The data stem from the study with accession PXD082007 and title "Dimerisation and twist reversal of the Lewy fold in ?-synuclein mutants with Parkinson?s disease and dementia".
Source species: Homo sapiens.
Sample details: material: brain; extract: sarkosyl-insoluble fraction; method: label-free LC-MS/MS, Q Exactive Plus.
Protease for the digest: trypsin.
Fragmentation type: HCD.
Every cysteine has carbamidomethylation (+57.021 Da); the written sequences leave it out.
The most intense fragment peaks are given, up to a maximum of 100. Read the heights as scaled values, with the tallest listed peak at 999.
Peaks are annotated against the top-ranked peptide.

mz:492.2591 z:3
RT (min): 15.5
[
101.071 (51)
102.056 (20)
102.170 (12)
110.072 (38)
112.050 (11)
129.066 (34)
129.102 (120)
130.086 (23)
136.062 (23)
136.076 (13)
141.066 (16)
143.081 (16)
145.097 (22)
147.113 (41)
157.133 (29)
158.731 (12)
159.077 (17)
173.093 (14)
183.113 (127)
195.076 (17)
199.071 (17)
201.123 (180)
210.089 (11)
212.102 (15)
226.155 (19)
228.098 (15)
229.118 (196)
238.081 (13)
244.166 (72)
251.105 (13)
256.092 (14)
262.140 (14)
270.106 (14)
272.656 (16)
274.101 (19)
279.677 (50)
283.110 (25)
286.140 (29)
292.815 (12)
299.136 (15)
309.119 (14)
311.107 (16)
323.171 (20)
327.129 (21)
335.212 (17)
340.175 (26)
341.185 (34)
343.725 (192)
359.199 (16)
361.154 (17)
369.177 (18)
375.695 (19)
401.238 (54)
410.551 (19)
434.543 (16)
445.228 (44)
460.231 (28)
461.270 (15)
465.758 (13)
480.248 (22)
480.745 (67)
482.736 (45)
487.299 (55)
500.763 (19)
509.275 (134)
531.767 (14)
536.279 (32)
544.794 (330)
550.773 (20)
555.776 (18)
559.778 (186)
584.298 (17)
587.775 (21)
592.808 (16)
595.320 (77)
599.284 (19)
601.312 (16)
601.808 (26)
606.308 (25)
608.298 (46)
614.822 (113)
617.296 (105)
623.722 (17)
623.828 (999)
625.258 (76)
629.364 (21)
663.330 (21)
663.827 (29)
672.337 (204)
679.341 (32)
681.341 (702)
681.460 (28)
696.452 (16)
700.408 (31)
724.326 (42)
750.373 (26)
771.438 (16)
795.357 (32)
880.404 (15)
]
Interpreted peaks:
147.113 y1
343.725 y6^2
401.238 y7^2
465.758 y8^2
509.275 y9^2
544.794 y10^2
595.320 y11^2
623.828 y12^2
681.341 y13^2
229.118 b2
286.140 b3
129.102 y1-H2O
130.086 y1-NH3
335.212 y6-NH3^2
500.763 y9-NH3^2
536.279 y10-NH3^2
614.822 y12-H2O^2
672.337 y13-H2O^2
369.177 b4-H2O
201.123 a2
141.066 int. GT-H2O
145.097 int. TA-CO
159.077 int. GT
173.093 int. TA
256.092 int. DGT-H2O
274.101 int. DGT
102.056 immonium E
What it could be:
* LDGTASEDGRVRAK 0.99
Molecular formula: C59H103N21O23
Monoisotopic mass: 1473.7536 Da
Precursor error: +1.3 ppm
Bonds covered: 9 of 13
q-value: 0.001
Source protein: CLIP-associating protein 2 (CLASP2, O75122)
Position in protein: 415-428
Organism: Homo sapiens
Precursor neutral mass: 1473.755 Da